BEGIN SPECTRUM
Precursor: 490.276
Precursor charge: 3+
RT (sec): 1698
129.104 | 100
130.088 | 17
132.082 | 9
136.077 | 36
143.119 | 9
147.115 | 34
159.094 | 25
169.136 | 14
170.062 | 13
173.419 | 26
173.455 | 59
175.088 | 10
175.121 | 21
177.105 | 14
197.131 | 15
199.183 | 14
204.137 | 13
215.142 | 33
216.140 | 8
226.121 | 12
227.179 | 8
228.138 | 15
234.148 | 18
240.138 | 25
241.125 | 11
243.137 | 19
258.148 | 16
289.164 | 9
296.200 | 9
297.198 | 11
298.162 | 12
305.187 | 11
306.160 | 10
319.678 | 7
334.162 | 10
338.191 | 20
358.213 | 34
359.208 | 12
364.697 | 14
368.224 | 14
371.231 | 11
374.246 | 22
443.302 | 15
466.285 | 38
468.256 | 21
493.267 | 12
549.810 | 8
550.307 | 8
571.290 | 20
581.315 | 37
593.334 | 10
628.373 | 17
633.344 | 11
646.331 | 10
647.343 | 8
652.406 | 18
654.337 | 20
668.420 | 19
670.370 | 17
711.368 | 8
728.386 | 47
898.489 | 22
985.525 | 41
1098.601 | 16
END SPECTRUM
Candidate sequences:
#1 KEILSGLFDKYR: confident, 99%
Modified residues: none; Elemental formula: C68H109N17O19; Monoisotopic mass: 1467.8086 Da; Matched intensity: 35%; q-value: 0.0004; Source protein: Peptidase M20 domain-containing protein 2 (amaA, D5RD34); Position in protein: 5-16; Taxon: Fusobacterium nucleatum; Neutral mass: 1467.806 Da; Residues whose order the peaks leave open: K1-E2
Labelled peaks: 136.08 [imm Y], 175.12 [y1], 234.15 [b4-NH3^2], 240.14 [b2-H2O], 241.13 [b2-NH3], 258.15 [b2], 338.19 [y2], 364.70 [y5^2], 371.23 [b3], 466.29 [y3], 493.27 [y8^2], 549.81 [y9^2], 550.31 [y9^2 M+1], 581.32 [y4], 628.37 [b6], 711.37 [y5-NH3], 728.39 [y5], 898.49 [y7], 985.53 [y8], 1098.60 [y9]

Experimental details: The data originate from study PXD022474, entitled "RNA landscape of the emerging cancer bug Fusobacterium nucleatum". This sample is of Fusobacterium nucleatum subsp. nucleatum ATCC 23726 origin. Conditions of this sample: strain: ATCC 23726. Digest: trypsin. Instrument = Orbitrap Fusion; fragmentation = HCD.